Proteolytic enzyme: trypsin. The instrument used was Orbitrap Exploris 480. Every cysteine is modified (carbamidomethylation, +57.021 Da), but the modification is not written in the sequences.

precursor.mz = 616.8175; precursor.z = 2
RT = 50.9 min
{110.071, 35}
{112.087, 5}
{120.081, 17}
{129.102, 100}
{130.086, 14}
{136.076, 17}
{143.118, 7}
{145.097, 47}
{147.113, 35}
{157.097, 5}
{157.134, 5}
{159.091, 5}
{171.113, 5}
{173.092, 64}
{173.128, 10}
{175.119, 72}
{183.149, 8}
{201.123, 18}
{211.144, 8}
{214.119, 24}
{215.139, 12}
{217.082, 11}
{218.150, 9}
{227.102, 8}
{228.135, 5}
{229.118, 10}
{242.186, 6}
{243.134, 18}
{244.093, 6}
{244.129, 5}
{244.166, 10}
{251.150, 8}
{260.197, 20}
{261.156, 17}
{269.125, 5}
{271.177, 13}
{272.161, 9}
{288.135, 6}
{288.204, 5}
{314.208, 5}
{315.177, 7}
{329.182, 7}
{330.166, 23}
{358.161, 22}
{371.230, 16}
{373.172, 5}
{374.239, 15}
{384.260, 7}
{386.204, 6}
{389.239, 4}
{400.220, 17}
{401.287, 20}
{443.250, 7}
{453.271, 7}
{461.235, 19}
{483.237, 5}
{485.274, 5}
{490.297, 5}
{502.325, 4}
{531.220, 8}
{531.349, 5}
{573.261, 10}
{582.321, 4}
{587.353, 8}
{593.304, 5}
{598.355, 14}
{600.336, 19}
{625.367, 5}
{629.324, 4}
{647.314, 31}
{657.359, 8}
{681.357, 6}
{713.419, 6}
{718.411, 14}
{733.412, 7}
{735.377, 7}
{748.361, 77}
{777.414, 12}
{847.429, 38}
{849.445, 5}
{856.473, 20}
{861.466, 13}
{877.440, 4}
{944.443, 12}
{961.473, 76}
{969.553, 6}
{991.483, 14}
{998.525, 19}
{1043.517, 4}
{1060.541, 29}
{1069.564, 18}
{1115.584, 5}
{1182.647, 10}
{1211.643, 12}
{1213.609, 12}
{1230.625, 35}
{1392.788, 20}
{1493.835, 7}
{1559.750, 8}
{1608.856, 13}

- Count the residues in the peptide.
  A total of 11 residues.

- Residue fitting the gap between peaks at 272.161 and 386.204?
  Spacing 114.043 -> asparagine (N), residue mass 114.043.

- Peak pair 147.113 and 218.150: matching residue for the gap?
  Gap 71.037: alanine (A), residue mass 71.037.

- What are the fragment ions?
  147.113 y(1); 218.150 y(2); 461.235 y(4); 647.314 y(5); 748.361 y(6); 847.429 y(7); 961.473 y(8); 1060.541 y(9); 173.092 b(2); 272.161 b(3); 386.204 b(4); 485.274 b(5); 129.102 y(1)-H2O; 130.086 y(1)-NH3; 201.123 y(2)-NH3; 329.182 y(3)-H2O; 330.166 y(3)-NH3; 944.443 y(8)-NH3; 1043.517 y(9)-NH3; 145.097 a(2); 244.166 a(3); 531.220 int. TWNE; 159.091 immonium W

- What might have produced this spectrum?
  TAVNVTWNEAK, 99%

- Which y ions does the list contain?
  y1, y2, y4, y5, y6, y7, y8 and y9.

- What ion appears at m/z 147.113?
  m/z 147.113: y(1), the last residue (K), charge 1+.